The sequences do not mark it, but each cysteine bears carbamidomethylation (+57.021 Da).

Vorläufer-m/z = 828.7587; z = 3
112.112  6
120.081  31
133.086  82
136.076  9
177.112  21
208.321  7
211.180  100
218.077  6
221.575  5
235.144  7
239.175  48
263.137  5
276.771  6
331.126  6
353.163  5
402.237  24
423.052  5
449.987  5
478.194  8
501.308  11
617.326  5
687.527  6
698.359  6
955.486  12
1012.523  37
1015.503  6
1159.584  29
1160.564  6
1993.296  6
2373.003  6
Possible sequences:
- (+26)-LVYVFSQDFTVFGGSLSGAHAQK	40%
Peak assignments:
| m/z | ion |
|---|---|
| 112.112 | a1 |
| 120.081 | immonium F |
| 136.076 | immonium Y |
| 211.180 | a2 |
| 235.144 | internal VY-CO |
| 239.175 | b2 |
| 263.137 | internal VY |
| 331.126 | internal SQD |
| 402.237 | b3 |
| 478.194 | internal FSQD |
| 501.308 | b4 |
| 698.359 | y7 |
| 955.486 | y10 |
| 1012.523 | y11 |
| 1159.584 | y12 |
| 1160.564 | b22-H2O++ |

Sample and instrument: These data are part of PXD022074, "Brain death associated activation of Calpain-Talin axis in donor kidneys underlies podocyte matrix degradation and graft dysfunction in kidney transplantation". The sample analysed here came from Homo sapiens. Conditions of this sample: run type: fraction series; material: kidney cortex biopsy, pooled; fraction: gel slice 12. Proteolytic enzyme: trypsin. Instrument | Q Exactive HF.